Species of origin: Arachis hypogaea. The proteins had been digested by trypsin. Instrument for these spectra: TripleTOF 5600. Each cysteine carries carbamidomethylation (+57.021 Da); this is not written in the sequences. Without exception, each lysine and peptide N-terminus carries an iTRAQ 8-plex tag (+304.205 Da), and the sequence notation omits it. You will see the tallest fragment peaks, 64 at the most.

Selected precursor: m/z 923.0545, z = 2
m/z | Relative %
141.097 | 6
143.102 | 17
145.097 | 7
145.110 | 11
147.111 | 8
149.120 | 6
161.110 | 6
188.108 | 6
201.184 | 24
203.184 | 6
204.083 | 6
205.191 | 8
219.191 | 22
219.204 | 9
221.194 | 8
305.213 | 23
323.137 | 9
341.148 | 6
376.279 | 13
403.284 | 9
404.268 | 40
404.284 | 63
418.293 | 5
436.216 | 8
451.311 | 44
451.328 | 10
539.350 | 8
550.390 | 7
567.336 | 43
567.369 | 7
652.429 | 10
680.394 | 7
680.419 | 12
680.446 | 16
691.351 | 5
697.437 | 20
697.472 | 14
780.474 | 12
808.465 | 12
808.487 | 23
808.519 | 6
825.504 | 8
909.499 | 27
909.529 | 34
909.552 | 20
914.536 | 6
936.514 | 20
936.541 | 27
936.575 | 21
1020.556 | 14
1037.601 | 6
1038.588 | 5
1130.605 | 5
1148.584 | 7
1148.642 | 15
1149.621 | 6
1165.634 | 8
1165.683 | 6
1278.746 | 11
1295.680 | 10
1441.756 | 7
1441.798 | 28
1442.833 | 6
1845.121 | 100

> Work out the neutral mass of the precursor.
Evaluating 2 × (m/z − 1.00728) gives 1844.094 Da.

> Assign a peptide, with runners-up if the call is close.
{"VYLQQPDFVK": "99%"}

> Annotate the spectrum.
305.213 whole tag | 376.279 a1 | 404.284 b1 | 451.311 y1 | 539.350 a2 | 550.390 y2 | 567.336 b2 | 652.429 a3 | 680.419 b3 | 808.487 b4 | 909.529 y5 | 914.536 parent-NH3++ | 936.541 b5 | 1020.556 y6-NH3 | 1037.601 y6 | 1130.605 b7-H2O | 1148.642 b7 | 1165.634 y7 | 1278.746 y8 | 1295.680 b8 | 1441.798 y9

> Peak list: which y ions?
y1, y2, y5, y6, y7, y8 and y9.